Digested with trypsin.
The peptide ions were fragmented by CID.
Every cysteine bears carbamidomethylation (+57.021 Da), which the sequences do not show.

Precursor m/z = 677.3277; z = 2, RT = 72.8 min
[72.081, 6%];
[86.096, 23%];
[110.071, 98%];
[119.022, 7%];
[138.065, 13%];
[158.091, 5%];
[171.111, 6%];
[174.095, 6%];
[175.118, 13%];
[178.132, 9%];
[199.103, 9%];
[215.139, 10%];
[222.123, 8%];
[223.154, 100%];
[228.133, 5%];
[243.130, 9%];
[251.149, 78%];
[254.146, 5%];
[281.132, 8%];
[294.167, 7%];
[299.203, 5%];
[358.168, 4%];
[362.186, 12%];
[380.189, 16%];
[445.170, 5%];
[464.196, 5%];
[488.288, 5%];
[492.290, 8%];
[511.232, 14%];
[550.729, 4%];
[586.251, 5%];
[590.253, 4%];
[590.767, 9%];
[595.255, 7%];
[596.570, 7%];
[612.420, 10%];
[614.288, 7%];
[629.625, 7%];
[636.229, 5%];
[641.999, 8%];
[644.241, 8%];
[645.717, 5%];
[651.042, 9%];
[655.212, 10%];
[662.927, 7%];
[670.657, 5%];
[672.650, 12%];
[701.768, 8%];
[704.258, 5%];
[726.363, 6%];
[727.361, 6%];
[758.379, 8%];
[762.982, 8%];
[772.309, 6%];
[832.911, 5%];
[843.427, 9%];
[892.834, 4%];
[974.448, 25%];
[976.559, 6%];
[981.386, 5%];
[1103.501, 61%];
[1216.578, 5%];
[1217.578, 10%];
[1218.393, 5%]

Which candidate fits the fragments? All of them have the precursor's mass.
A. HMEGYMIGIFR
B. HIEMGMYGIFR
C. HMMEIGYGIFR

B. A count of matched b and y ions gives 3 for A, 8 for B and 3 for C.

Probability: 99%
Peaks accounted for:
- y1, 175.12
- y4, 492.29
- y8, 974.45
- y9, 1103.50
- y10, 1216.58
- b2, 251.15
- b3, 380.19
- b4, 511.23
- y1-NH3, 158.09
- b3-H2O, 362.19
- a2, 223.15
- int. GI, 171.11
- imm(L/I), 86.10
- imm(H), 110.07